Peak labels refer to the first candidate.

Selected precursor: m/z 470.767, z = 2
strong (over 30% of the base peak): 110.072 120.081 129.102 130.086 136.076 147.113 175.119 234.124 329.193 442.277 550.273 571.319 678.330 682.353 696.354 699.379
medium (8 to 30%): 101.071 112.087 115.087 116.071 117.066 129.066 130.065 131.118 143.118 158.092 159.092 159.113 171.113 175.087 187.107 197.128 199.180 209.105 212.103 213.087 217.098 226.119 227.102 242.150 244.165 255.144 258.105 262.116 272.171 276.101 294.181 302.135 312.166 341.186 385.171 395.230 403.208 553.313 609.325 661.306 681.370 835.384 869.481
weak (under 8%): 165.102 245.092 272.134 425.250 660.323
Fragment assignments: [(175.119, "y1"), (272.171, "y2"), (329.193, "y3"), (442.277, "y4"), (571.319, "y5"), (699.379, "y6"), (869.481, "y8"), (129.066, "b2"), (242.150, "b3"), (158.092, "y1-NH3"), (255.144, "y2-NH3"), (312.166, "y3-NH3"), (425.250, "y4-NH3"), (553.313, "y5-H2O"), (681.370, "y6-H2O"), (682.353, "y6-NH3"), (341.186, "y6-H2O 2+"), (101.071, "a2"), (112.087, "imm R-NH3")]
Candidates, best first:
- AGLQEIGPR (prob. 99%)
Modifications: none; Molecular formula: C40H69N13O13; Taxon: Neurospora crassa; Precursor neutral mass: 939.519 Da

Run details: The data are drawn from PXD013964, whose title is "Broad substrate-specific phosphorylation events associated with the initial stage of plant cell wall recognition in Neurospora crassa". Sample organism: Neurospora crassa. Recorded for this sample: strain: FGSC 2489; genotype: wild type; medium: Vogel's salts, pre-grown on 2% sucrose; treatment: glucomannodextrins; dose: 2 mM; time: 2 minute. The protein sample was treated with trypsin for digestion. Run on Q Exactive.